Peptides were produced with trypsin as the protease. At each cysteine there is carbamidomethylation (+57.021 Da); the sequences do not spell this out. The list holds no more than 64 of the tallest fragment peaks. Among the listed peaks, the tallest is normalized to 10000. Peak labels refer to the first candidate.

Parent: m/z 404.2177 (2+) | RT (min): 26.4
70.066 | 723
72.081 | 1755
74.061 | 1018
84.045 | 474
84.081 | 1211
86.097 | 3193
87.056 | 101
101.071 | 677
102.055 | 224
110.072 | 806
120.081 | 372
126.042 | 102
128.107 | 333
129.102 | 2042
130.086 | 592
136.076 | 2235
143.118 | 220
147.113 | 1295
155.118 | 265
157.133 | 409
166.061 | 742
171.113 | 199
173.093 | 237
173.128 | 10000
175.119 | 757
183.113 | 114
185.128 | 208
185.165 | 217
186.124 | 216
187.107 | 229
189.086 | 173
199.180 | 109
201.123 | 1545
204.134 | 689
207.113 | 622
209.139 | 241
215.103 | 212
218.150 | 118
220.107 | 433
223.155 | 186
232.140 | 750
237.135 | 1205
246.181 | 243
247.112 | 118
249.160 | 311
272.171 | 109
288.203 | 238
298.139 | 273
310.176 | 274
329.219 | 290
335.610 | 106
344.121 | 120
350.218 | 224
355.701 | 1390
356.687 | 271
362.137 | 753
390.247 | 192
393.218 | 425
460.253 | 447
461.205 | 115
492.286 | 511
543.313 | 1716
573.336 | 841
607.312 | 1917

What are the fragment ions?
y(1) +K 147.113
y(2) +V 246.181
y(3) +M[Oxidation] 393.218
y(4) +V 492.286
y(5) +D 607.312
b(2) +TV 201.123
y(1)-H2O 129.102
y(1)-NH3 130.086
y(3)-CH4SO 329.219
y(5)-CH4SO 543.313
b(2)-H2O 183.113
b(3)-H2O 298.139
a(1) 74.061
a(2) 173.128
internal VD-CO 187.107
internal VD 215.103
internal VM[Oxidation] 247.112
internal DVM[Oxidation] 362.137
internal VDVM[Oxidation] 461.205
immonium V 72.081
immonium K-NH3 84.081

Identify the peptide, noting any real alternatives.
TVDVM[Oxidation]VK [99%]